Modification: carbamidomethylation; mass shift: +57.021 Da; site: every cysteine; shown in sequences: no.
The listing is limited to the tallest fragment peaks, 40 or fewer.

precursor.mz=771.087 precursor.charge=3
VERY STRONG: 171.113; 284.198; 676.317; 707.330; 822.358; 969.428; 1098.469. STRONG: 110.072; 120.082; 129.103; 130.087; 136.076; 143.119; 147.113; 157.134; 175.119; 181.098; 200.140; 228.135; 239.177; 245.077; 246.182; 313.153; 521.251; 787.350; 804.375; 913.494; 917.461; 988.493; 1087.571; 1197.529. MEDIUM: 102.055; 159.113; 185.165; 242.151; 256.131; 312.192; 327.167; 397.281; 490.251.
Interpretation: VAIITQGTEPTIVAIQGEDEVK
Estimated probability: 99%
Mods: none | Formula: C101H171N25O36 | Share of listed intensity explained: 52% | Neutral mass: 2310.239 Da | Order not shown by the fragments: V1-A2, T5-E9, P10-I12, G17-E18, D19-E20
Peak annotations:
147.113: y1+
246.182: y2+
490.251: y4+
676.317: y6+
804.375: y7+
917.461: y8+
988.493: y9+
1087.571: y10+
171.113: b2+
284.198: b3+
397.281: b4+
913.494: b9+
129.103: y1-H2O+
130.087: y1-NH3+
787.350: y7-NH3+
143.119: a2+
242.151: int IQ
245.077: int ED
312.192: int PTI
102.055: imm(E)

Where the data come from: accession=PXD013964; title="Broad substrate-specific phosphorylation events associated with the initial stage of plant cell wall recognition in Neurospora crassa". The sample originates from Neurospora crassa. Recorded for this sample: strain: FGSC 2489; genotype: wild type; medium: Vogel's salts, pre-grown on 2% sucrose; treatment: D-xylose; dose: 2 mM; time: 2 minute. Peptides were produced with trypsin as the protease. MS used: Q Exactive.